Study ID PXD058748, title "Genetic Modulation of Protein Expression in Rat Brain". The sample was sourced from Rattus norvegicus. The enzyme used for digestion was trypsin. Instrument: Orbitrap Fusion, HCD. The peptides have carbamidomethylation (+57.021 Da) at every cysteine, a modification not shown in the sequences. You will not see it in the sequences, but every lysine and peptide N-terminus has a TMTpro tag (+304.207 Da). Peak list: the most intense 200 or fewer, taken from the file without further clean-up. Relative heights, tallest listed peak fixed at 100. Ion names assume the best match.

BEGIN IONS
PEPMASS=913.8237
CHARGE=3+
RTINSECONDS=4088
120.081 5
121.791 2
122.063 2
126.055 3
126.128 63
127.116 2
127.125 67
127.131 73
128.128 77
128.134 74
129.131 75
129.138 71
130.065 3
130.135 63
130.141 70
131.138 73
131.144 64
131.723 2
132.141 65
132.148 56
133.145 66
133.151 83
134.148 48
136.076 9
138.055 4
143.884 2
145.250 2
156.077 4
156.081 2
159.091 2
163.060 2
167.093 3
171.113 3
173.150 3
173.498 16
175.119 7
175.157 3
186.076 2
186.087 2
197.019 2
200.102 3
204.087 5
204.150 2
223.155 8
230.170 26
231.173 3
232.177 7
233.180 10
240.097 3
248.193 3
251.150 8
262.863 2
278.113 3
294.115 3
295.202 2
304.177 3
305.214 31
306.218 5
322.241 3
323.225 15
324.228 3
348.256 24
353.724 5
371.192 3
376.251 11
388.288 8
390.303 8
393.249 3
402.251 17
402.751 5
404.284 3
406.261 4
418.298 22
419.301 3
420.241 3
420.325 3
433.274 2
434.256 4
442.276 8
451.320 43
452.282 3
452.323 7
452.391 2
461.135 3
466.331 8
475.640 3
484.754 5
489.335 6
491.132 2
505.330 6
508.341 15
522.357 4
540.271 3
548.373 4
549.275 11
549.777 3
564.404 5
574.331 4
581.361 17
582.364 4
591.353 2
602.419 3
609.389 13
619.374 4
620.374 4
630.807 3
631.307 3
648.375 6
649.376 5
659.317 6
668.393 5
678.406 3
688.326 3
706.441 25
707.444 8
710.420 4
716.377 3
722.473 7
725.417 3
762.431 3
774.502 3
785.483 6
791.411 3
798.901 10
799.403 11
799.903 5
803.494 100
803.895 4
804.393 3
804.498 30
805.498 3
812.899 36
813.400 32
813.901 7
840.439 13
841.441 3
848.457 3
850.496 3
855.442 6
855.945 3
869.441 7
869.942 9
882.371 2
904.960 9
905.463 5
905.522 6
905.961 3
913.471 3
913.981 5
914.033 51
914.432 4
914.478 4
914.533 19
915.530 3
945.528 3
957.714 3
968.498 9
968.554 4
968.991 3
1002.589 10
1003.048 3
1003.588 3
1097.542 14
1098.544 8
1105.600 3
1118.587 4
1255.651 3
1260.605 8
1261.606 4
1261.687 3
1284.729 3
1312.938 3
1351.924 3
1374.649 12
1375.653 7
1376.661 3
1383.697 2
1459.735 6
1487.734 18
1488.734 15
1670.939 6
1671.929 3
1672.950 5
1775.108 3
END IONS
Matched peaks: 451.32 is y1, 508.34 is y2, 609.39 is y3, 706.44 is y4, 353.72 is y4++, 803.49 is y5, 402.25 is y5++, 1002.59 is y7, 418.30 is b1, 581.36 is b2, 668.39 is b3, 725.42 is b4, 840.44 is b5, 968.50 is b6, 1097.54 is b7, 1260.61 is b8, 1374.65 is b10, 1487.73 is b11, 812.90 is b12++, 869.44 is b13++, 904.96 is b14++, 785.48 is y5-H2O, 393.25 is y5-H2O++, 803.90 is b12-H2O++, 390.30 is a1, 1459.74 is a11, 171.11 is int GL, 200.10 is int AQ, 223.16 is int LH-CO, 251.15 is int LH, 278.11 is int YGG, 136.08 is imm. Y, 305.21 is whole tag, 126.13 is tag reporter, 127.13 is tag reporter, 127.13 is tag reporter, 128.13 is tag reporter, 128.13 is tag reporter, 129.13 is tag reporter, 129.14 is tag reporter, 130.14 is tag reporter, 130.14 is tag reporter, 131.14 is tag reporter, 131.14 is tag reporter, 132.14 is tag reporter, 132.15 is tag reporter, 133.15 is tag reporter, 133.15 is tag reporter, 134.15 is tag reporter, 306.22 is whole tag isotope, 402.75 is y5++ isotope, 419.30 is b1 isotope, 452.32 is y1 isotope, 582.36 is b2 isotope, 707.44 is y4 isotope, 804.39 is b12-H2O++ isotope, 804.50 is y5 isotope, 805.50 is y5 2nd isotope, 813.40 is b12++ isotope, 813.90 is b12++ 2nd isotope, 841.44 is b5 isotope, 869.94 is b13++ isotope, 905.46 is b14++ isotope, 905.96 is b14++ 2nd isotope, 1003.59 is y7 isotope, 1098.54 is b7 isotope, 1261.61 is b8 isotope, 1375.65 is b10 isotope, 1376.66 is b10 2nd isotope, 1488.73 is b11 isotope
Ranked matches:
* LYSGDQEYGGLHIAQPPTGK [99%]
Mass error: -1.2 ppm
Backbone bonds with an ion: 18 of 19
From protein: UBX domain-containing protein 2B (Ubxn2b, P0C627)
Residues: 64-83
Observed mass: 2738.449 Da